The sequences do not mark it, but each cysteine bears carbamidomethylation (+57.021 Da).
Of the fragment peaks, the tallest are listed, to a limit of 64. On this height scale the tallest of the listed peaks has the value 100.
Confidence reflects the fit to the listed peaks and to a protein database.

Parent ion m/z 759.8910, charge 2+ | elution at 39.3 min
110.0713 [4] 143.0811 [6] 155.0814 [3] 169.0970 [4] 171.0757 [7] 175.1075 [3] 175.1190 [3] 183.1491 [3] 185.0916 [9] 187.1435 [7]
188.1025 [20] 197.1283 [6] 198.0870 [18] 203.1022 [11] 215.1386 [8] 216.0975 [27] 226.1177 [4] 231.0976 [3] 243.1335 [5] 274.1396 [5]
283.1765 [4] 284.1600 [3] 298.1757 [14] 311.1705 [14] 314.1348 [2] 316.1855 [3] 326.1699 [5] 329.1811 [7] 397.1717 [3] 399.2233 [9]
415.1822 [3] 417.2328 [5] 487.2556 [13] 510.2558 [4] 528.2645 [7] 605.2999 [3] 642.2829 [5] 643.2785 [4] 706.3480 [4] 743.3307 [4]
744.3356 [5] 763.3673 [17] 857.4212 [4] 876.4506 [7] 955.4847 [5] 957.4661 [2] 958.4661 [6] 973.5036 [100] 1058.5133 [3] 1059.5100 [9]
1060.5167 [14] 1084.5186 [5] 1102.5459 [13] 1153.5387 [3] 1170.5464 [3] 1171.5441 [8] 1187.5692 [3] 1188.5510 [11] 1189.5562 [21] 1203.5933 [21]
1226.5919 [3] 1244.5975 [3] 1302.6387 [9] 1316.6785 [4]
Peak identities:
  175.1075 a2+
  175.1190 y1+
  185.0916 b2-H2O+
  187.1435 internal TL-CO
  188.1025 internal TN-CO
  197.1283 internal TL-H2O
  198.0870 internal TN-H2O
  203.1022 b2+
  215.1386 internal TL
  216.0975 internal TN
  231.0976 internal TE
  298.1757 b3-H2O+
  316.1855 b3+
  399.2233 b4-H2O+
  417.2328 b4+
  487.2556 y10++
  528.2645 b5-H2O+
  605.2999 y6+
  706.3480 y7+
  763.3673 y8+
  876.4506 y9+
  955.4847 y10-H2O+
  973.5036 y10+
  1102.5459 y11+
  1203.5933 y12+
  1316.6785 y13+
Peptide candidates:
* TTLTEPIGTNTGTGR	0.99
PTMs: none | Chemical formula: C62H107N19O25 | Calculated mass: 1517.7686 Da

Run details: The study tests bulk oilseed protein isolates from rapeseed, cottonseed and soybean as cheap replacements for recombinant albumin in serum-free media for bovine muscle stem cells. The isolates were characterized by shotgun proteomics to relate their protein composition to their function in culture. The sample: organism: Brassica napus; material: rapeseed protein isolate; extract: alkaline extraction, acid precipitation, soluble at pH 7.2, ultrafiltration 3 kDa. Cleaved with trypsin. Spectra were recorded on Orbitrap Exploris 480 using HCD fragmentation.